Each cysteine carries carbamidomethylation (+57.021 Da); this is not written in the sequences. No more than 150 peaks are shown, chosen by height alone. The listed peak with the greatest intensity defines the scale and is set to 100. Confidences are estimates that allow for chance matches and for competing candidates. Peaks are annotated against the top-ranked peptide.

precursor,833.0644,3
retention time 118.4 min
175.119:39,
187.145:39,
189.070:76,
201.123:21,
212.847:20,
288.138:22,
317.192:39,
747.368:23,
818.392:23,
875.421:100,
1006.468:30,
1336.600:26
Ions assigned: 175.12 (y1), 317.19 (y3), 747.37 (y7), 818.39 (y8), 875.42 (y9), 1006.47 (y10), 1336.60 (y13), 189.07 (b2), 288.14 (b3), 201.12 (internal VT)
Match: GMVAFEGIDKLMAQMGADVTDAAR - 0.90
Mods: none
Elemental formula: C105H173N29O35S3
Monoisotopic mass: 2496.1811 Da
Precursor mass error: -3.9 ppm
Bond coverage: 9 of 23
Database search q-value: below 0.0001
Precursor neutral mass: 2496.171 Da
Order not fixed by the main ion series: G1-M2, A4-L11, M12-Q14, D18-D21

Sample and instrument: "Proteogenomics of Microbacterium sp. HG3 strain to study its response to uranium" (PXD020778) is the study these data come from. The sample is from Microbacterium sp. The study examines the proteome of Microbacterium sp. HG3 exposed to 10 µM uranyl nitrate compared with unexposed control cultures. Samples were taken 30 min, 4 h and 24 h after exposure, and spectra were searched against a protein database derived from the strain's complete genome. Recorded for this sample: strain: HG3. Digestion enzyme: trypsin. These spectra were measured on Q Exactive HF.